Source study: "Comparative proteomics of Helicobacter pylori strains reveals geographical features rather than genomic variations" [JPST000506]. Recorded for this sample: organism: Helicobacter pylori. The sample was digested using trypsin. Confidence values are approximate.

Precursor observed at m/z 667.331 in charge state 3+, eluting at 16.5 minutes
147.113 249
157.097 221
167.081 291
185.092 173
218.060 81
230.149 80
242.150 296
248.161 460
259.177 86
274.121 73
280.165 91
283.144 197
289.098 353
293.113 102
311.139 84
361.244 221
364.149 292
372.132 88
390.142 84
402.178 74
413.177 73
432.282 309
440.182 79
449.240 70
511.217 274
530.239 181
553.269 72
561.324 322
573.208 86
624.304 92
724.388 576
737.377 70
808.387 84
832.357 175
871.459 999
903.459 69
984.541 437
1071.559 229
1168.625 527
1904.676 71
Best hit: GAIC(+57.02)GATSNPSLFYEAITK
Estimated confidence: 99%
Mods: carbamidomethylation on C4
Formula: C88H138N22O29S
Calculated mass: 1998.9721 Da
Intensity explained: 87%
Cleavages seen: 12 of 18
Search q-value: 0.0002
Protein match: Transaldolase (tal, A0A1V3BIB0)
Species: Helicobacter pylori
Neutral mass: 1998.971 Da
Ions assigned:
mz,ion
871.46,y7
724.39,y6
1168.63,y10
248.16,y2
984.54,y8
289.10,int C(+57.02)GA
561.32,y5
432.28,y4
242.15,b3
364.15,int YEA
167.08,int PS-H2O
511.22,int FYEA
147.11,y1
157.10,int PS-CO
361.24,y3
283.14,int FY-CO
530.24,b6
832.36,b9
185.09,int PS
293.11,int YE
311.14,int FY
390.14,int C(+57.02)GAT
218.06,int C(+57.02)G
230.15,y2-H2O
440.18,int FYE
402.18,b4
274.12,int IC(+57.02)
553.27,int LFYE